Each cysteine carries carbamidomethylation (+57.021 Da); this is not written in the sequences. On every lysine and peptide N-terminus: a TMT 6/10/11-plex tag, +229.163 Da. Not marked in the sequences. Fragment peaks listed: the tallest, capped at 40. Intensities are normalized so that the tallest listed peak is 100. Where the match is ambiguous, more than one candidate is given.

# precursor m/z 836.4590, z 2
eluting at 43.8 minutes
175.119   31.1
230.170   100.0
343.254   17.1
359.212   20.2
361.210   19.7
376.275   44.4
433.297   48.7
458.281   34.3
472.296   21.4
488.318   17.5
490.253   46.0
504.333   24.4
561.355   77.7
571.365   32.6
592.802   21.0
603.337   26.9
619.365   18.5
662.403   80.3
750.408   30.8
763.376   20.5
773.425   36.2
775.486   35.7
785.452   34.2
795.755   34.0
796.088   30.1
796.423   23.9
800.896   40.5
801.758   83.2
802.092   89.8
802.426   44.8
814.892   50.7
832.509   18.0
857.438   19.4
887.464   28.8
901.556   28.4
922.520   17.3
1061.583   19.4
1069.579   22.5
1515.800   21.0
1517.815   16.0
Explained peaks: {"175.119": "y1 +R", "488.318": "y4 +ILS", "785.452": "y7 +PAE", "1069.579": "y9 +FH", "361.210": "b1 +M", "490.253": "b2 +E", "603.337": "b3 +I", "750.408": "b4 +F", "887.464": "b5 +H", "592.802": "b8^2+ +PAE", "230.170": "whole tag"}
Ranked matches:
1. MEIFHPAEILSR: firm, 99%
PTMs: only the fixed ones
Theoretical neutral mass: 1670.9017 Da
Precursor mass error: +1.0 ppm
Cleavages seen: 7 of 11
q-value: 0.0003

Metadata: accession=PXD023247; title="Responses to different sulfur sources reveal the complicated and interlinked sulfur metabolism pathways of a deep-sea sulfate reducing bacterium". The sample comes from Oceanidesulfovibrio marinus. Experimental condition: run type: fraction series; strain: CS1; material: cells. The proteins had been digested by trypsin. The peptide ions were fragmented by HCD; the mass spectrometer was Q Exactive Plus.